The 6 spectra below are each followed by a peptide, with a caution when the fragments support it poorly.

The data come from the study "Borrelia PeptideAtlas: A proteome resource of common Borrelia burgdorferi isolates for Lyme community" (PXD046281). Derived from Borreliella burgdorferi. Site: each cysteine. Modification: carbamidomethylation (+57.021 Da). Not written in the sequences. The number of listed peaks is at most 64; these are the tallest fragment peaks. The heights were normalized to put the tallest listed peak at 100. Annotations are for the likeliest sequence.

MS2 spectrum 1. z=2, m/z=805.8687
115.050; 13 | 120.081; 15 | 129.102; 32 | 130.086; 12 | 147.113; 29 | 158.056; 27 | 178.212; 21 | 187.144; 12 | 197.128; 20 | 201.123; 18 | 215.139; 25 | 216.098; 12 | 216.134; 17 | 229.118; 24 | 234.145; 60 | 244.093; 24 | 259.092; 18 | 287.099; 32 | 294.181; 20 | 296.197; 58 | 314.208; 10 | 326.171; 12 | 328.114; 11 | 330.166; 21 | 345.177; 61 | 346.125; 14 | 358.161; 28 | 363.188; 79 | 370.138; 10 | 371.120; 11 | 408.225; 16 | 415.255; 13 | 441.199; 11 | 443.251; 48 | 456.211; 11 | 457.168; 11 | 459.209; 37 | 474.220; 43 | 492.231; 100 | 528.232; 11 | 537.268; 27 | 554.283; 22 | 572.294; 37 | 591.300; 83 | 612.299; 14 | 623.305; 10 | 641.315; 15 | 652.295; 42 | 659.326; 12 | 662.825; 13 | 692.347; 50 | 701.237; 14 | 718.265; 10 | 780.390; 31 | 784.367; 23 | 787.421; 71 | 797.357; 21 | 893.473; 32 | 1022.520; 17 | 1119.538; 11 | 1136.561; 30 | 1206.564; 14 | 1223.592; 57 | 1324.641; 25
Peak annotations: {"y1 +K": 147.113, "y2 +F": 294.181, "y3 +N": 408.225, "y4 +E": 537.268, "y5 +D": 652.295, "y6 +K": 780.390, "y7 +L": 893.473, "y8 +E": 1022.520, "y9 +N": 1136.561, "y10 +S": 1223.592, "y10^2+": 612.299, "y11 +T": 1324.641, "y11^2+": 662.825, "y1-H2O": 129.102, "y1-NH3": 130.086, "y9-NH3": 1119.538, "y10-NH3": 1206.564, "a2": 259.092, "parent-NH3^2+": 797.357, "immonium F": 120.081}
Best candidate: (+42.01)-N(+0.98)ETSNELKDENFK - probable, 90%; alternatively (+42.01)-NETSNELKDENFK picked at isotope +1 - outside chance, 10%
Measured neutral mass: 1609.723 Da | Order not fixed by the main ion series: N1-E2

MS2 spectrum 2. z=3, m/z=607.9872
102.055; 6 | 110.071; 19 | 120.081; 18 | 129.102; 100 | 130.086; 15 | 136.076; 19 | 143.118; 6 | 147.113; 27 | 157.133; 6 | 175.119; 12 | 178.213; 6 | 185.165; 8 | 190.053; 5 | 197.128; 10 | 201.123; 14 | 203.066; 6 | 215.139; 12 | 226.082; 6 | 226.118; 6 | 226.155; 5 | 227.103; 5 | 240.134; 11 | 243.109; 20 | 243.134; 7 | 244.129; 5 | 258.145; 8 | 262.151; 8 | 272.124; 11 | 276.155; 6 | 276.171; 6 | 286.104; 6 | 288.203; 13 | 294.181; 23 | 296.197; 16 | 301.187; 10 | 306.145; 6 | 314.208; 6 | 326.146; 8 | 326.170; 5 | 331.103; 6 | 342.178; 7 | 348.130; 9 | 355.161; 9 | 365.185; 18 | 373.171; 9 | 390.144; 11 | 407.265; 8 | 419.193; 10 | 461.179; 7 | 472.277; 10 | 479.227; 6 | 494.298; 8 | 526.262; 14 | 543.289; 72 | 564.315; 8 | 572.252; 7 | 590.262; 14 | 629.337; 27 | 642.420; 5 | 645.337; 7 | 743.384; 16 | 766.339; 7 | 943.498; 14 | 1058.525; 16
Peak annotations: none made
Best candidate: none found
Measured neutral mass: 1820.940 Da

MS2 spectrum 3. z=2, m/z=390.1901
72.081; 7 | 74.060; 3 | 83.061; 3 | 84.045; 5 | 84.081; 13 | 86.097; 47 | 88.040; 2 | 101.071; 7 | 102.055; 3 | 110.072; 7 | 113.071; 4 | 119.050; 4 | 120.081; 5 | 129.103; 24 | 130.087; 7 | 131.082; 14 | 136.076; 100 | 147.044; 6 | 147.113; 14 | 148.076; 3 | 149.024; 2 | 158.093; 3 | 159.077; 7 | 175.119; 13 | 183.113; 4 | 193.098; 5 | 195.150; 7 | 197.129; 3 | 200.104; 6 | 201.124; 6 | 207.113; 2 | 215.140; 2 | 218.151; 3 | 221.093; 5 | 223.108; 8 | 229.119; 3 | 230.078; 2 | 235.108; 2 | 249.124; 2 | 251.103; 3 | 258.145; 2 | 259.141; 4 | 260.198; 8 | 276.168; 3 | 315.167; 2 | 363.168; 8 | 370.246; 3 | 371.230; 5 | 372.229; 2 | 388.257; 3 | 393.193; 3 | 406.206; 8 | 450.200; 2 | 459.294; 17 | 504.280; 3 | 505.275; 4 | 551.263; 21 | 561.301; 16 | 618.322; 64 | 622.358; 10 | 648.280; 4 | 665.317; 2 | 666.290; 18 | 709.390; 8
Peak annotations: {"y1 +R": 175.119, "y3 +M(+15.99)A": 393.193, "y5 +GT": 551.263, "y6 +D": 666.290, "b2 +ID": 229.119, "y1-NH3": 158.093, "y6-H2O": 648.280, "a2": 201.124, "a3": 258.145, "immonium T": 74.060, "immonium L/I": 86.097, "immonium D": 88.040}
Best candidate: IDGTM(+15.99)AR - secure, 99%
Measured neutral mass: 778.366 Da | Order not fixed by the main ion series: G3-T4, M5-A6

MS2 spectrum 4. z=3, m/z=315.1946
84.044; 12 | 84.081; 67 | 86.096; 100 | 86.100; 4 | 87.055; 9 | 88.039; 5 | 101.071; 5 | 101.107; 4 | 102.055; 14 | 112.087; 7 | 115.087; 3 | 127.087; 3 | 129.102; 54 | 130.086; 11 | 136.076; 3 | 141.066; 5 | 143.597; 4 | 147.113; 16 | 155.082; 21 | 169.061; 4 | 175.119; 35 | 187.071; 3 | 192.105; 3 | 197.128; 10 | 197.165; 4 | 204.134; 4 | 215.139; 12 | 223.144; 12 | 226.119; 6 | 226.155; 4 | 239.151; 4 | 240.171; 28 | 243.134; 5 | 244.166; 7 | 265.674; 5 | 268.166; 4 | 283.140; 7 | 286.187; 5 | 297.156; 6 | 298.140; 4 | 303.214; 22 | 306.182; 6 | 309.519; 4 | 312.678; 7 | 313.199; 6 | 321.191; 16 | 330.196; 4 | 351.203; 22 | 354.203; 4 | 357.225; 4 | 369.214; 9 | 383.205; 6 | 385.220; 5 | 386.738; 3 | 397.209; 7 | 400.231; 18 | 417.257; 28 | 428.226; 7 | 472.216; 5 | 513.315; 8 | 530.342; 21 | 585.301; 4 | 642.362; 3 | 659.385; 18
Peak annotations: none made
Best candidate: no peptide assigned
Measured neutral mass: 942.562 Da

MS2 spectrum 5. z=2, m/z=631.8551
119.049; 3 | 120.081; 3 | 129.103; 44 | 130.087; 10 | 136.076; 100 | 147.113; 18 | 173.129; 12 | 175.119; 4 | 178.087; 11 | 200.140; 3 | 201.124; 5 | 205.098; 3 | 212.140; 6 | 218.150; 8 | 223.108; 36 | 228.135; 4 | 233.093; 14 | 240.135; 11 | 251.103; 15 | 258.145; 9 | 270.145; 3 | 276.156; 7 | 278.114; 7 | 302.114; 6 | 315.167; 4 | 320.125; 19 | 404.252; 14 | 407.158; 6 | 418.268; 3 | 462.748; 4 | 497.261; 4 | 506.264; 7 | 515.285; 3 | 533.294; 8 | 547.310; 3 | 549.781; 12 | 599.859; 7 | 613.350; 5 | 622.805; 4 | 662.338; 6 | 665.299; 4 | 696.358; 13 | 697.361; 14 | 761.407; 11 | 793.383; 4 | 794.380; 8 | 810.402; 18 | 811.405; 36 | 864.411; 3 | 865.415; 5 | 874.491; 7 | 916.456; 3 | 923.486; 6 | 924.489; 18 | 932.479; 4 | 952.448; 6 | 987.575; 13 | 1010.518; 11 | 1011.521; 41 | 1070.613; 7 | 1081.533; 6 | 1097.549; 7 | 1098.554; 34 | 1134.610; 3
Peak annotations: {"y1 +K": 147.113, "y2 +A": 218.150, "y4 +SL": 418.268, "y5 +E": 547.310, "y6 +D": 662.338, "y7 +V": 761.407, "y8 +I": 874.491, "y9 +L": 987.575, "y10 +M(+15.99)": 1134.610, "b8": 932.479, "y1-H2O": 129.103, "y1-NH3": 130.087, "y2-H2O": 200.140, "y2-NH3": 201.124, "y10-CH4SO": 1070.613, "b2-CH4SO": 212.140, "parent-CH4SO^2+": 599.859}
Best candidate: KM(+15.99)LIVDESLAK - secure, 99%
Measured neutral mass: 1261.696 Da | Order not fixed by the main ion series: none

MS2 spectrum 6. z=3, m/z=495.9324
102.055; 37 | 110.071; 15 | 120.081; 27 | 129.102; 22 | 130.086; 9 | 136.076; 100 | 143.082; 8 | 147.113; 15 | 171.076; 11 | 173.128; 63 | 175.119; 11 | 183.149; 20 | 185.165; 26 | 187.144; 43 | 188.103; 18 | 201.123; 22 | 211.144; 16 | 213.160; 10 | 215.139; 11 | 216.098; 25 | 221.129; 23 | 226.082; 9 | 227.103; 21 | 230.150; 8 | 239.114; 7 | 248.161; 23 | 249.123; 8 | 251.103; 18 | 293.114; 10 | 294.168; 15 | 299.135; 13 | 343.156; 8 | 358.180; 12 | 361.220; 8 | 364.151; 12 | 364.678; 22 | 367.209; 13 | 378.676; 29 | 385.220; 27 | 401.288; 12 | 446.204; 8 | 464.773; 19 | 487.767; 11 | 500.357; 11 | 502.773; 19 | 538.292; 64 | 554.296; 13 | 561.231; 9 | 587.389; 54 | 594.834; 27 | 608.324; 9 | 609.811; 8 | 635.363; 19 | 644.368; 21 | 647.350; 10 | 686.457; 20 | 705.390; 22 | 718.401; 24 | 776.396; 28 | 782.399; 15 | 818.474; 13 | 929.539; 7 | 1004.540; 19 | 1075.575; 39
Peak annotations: {"y1 +K": 147.113, "y2 +T": 248.161, "y6": 718.401, "y9 +N(+0.98)NK": 1075.575, "y9^2+": 538.292, "y10^2+ +I": 594.834, "y11^2+ +V": 644.368, "y1-H2O": 129.102, "y1-NH3": 130.086, "y2-H2O": 230.150, "y11-H2O^2+": 635.363, "a2": 171.076, "int. N(+0.98)NK": 358.180, "immonium E": 102.055}
Best candidate: (-18.01)-ESVIN(+0.98)NKN(+0.98)IELTK - uncertain, 50%; alternatively (-18.01)-ESVINN(+0.98)KN(+0.98)IELTK - uncertain, 45%
Measured neutral mass: 1484.775 Da